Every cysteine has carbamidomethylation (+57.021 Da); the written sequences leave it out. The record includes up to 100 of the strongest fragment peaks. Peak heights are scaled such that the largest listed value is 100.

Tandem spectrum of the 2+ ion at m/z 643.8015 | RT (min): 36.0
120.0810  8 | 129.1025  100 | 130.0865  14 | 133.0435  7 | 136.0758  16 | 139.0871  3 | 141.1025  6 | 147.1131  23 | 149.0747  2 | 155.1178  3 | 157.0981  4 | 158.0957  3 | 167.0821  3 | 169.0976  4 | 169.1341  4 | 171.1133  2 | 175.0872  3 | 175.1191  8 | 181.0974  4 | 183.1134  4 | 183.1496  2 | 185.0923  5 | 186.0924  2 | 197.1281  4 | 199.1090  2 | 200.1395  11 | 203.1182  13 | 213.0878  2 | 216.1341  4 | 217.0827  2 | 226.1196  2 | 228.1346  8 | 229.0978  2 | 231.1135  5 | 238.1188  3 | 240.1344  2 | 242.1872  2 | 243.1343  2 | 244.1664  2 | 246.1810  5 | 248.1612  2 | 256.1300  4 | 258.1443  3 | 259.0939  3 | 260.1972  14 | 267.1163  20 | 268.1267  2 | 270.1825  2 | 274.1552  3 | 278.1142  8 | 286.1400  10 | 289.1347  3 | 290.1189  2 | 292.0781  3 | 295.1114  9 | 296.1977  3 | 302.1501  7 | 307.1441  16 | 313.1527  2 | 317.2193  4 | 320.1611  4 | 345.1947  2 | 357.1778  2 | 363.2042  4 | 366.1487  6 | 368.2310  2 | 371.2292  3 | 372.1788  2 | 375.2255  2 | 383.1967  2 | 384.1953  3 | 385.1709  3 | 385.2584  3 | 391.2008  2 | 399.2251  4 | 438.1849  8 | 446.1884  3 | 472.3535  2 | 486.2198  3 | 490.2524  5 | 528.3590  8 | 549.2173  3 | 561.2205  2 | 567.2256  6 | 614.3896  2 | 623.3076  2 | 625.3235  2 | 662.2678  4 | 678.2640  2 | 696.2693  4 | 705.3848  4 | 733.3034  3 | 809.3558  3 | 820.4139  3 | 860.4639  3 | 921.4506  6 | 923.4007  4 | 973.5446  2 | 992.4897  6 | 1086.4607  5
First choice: M[Oxidation]FATDSKDDLK - 98%
Chemical formula: C54H87N13O21S | Monoisotopic mass: 1285.5860 Da | Precursor mass error: +1.9 ppm | Intensity explained: 43% | Bond coverage: 8 of 10 | From protein: ornithine decarboxylase (TDE_1109, Q73NP3) | Species: Treponema denticola
Fragment matches: y1 = 147.1131, y2 = 260.1972, y3 = 375.2255, y4 = 490.2524, y6 = 705.3848, y7 = 820.4139, y8 = 921.4506, y9 = 992.4897, b2 = 295.1114, b3 = 366.1487, y1-H2O = 129.1025, y1-NH3 = 130.0865, y2-H2O = 242.1872, b2-CH4SO = 231.1135, b3-CH4SO = 302.1501, a2 = 267.1163, internal-FAT = 320.1611, internal-DSKD = 446.1884, immonium F = 120.0810
Likely interfering peptide: AKYNLEEMCK (2+, m/z 643.30): b2 = 200.1395, y2 = 307.1441, b3 = 363.2042, y3 = 438.1849, y4 = 567.2256, y5 = 696.2693, y6 = 809.3558, y7 = 923.4007, y8 = 1086.4607

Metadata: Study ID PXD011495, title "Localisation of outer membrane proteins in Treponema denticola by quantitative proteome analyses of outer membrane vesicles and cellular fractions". Sample origin: Treponema denticola ATCC 35405. The peptides come from proteins digested with trypsin. Fragmentation by HCD; spectra measured on Q Exactive.